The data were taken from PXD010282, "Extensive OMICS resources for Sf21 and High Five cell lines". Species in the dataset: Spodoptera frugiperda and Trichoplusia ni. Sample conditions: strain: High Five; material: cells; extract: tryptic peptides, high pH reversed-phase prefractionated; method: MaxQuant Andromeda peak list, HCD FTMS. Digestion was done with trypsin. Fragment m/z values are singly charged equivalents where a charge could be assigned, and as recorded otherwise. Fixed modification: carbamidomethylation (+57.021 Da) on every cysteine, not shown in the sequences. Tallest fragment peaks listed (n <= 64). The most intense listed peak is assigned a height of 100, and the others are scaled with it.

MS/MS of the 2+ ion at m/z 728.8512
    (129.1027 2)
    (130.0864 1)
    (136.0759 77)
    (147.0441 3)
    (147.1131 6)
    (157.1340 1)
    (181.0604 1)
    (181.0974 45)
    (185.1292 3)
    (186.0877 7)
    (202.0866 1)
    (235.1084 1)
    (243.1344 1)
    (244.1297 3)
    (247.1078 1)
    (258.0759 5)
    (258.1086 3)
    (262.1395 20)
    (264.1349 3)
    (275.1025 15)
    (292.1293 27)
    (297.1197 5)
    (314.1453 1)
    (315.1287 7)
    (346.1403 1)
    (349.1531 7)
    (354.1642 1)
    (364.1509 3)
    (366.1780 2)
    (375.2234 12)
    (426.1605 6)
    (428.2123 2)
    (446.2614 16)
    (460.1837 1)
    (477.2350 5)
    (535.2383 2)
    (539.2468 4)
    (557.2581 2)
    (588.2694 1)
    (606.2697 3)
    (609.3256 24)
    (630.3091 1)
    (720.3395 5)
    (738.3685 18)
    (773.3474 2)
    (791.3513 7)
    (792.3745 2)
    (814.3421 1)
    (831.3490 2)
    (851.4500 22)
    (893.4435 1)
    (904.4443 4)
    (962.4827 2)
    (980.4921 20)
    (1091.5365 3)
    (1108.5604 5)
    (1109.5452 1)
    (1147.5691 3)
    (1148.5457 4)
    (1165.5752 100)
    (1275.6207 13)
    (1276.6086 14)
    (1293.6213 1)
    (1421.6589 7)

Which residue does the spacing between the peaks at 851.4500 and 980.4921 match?
The interval measures 129.0421 and matches glutamate (E), residue mass 129.0426.

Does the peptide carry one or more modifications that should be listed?
None.

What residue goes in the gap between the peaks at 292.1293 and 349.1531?
Gap: 57.0238 | Match: glycine (G) | Residue mass: 57.0215

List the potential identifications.
  YQGQELEYAIDK (very strong)

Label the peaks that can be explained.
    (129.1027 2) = y1-H2O+
    (130.0864 1) = y1-NH3+
    (136.0759 77) = imm Y
    (147.0441 3) = ?
    (147.1131 6) = y1+
    (157.1340 1) = int(AI-CO)
    (181.0604 1) = ?
    (181.0974 45) = ?
    (185.1292 3) = int(AI)
    (186.0877 7) = int(QG)
    (202.0866 1) = ?
    (235.1084 1) = int(YA)
    (243.1344 1) = int(EL)
    (244.1297 3) = y2-H2O+
    (247.1078 1) = ?
    (258.0759 5) = ?
    (258.1086 3) = int(QE)
    (262.1395 20) = y2+
    (264.1349 3) = a2+
    (275.1025 15) = b2-NH3+
    (292.1293 27) = b2+
    (297.1197 5) = int(GQE-H2O)
    (314.1453 1) = int(QGQ)
    (315.1287 7) = int(GQE)
    (346.1403 1) = int(EYA-H2O)
    (349.1531 7) = b3+
    (354.1642 1) = ?
    (364.1509 3) = int(EYA)
    (366.1780 2) = ?
    (375.2234 12) = y3+
    (426.1605 6) = ?
    (428.2123 2) = int(GQEL)
    (446.2614 16) = y4+
    (460.1837 1) = b4-NH3+
    (477.2350 5) = int(LEYA)
    (535.2383 2) = int(ELEY)
    (539.2468 4) = ?
    (557.2581 2) = ?
    (588.2694 1) = ?
    (606.2697 3) = ?
    (609.3256 24) = y5+
    (630.3091 1) = ?
    (720.3395 5) = prec-NH3++
    (738.3685 18) = y6+
    (773.3474 2) = ?
    (791.3513 7) = ?
    (792.3745 2) = ?
    (814.3421 1) = ?
    (831.3490 2) = b7-NH3+
    (851.4500 22) = y7+
    (893.4435 1) = ?
    (904.4443 4) = ?
    (962.4827 2) = y8-H2O+
    (980.4921 20) = y8+
    (1091.5365 3) = y9-NH3+
    (1108.5604 5) = y9+
    (1109.5452 1) = ?
    (1147.5691 3) = y10-H2O+
    (1148.5457 4) = y10-NH3+
    (1165.5752 100) = y10+
    (1275.6207 13) = y11-H2O+
    (1276.6086 14) = y11-NH3+
    (1293.6213 1) = y11+
    (1421.6589 7) = ?